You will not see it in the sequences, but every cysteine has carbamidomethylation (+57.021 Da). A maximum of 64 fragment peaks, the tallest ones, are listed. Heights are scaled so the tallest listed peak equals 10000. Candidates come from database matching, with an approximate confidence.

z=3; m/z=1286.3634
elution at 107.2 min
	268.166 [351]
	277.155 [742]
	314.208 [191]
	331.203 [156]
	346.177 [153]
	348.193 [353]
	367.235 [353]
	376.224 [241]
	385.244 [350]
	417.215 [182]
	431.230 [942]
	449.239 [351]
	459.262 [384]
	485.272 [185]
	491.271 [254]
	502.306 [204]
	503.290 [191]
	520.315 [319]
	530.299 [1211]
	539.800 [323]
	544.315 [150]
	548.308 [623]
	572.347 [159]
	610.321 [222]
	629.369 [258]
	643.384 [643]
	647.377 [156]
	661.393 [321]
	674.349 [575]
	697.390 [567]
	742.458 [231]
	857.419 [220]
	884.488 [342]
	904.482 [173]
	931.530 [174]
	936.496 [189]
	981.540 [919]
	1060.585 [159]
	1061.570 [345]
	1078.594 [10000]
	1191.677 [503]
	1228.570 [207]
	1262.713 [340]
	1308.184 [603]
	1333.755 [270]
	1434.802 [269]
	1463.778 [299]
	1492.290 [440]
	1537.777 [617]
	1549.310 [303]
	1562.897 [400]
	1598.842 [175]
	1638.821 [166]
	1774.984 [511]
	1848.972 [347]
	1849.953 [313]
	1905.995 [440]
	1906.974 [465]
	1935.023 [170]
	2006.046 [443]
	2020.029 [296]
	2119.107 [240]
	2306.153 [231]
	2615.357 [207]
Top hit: YLATVIVNGPLTPLVNADACPDKTAAIPPPLPSSVER
Probability correct: 0.99
Other contenders: n/a
Modified residues: only the fixed ones
Precursor error: +6.2 ppm
Matched intensity: 79%
Cleavages seen: 22 of 36
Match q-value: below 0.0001
From protein: pyruvate carboxylase (BN1205_032410, V4YQK1)
Location: 686-722
Organism: Toxoplasma gondii
Measured neutral mass: 3856.068 Da
Stretches of unproven order: Y1-L2, P10-T12, P13-V15, N16-D18, P21-D22, P30-L31, P32-R37
Assigned peaks:
m/z 268.166: internal GPL
m/z 277.155: b2
m/z 314.208: internal TVI
m/z 348.193: b3
m/z 385.244: internal LATV
m/z 431.230: b4-H2O
m/z 449.239: b4
m/z 491.271: y9^2
m/z 502.306: internal PPPLP
m/z 520.315: a5
m/z 530.299: b5-H2O
m/z 539.800: y10^2
m/z 548.308: b5
m/z 610.321: internal PLVNAD
m/z 643.384: b6-H2O
m/z 661.393: b6
m/z 674.349: y6
m/z 742.458: b7-H2O
m/z 884.488: y8
m/z 931.530: b9
m/z 981.540: y9
m/z 1060.585: y10-H2O
m/z 1061.570: y10-NH3
m/z 1078.594: y10
m/z 1191.677: y11
m/z 1262.713: y12
m/z 1308.184: y25^2
m/z 1333.755: y13
m/z 1434.802: y14
m/z 1463.778: y28^2
m/z 1492.290: y29^2
m/z 1549.310: y30^2
m/z 1562.897: y15
m/z 1598.842: y31^2
m/z 1774.984: y17
m/z 1935.023: y18
m/z 2006.046: y19
m/z 2306.153: y22
m/z 2615.357: y25

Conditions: The biological material was derived from Toxoplasma gondii RH. Experimental condition: strain: RH; material: tachyzoites (purified from human foreskin fibroblasts); treatment: biotin 160 µM; time: 18 h; medium: D10 medium on human foreskin fibroblasts; extract: streptavidin pull-down of biotinylated proteins, on-bead trypsin digest. Enzymatic digestion was performed using trypsin. Which instrument? Q Exactive.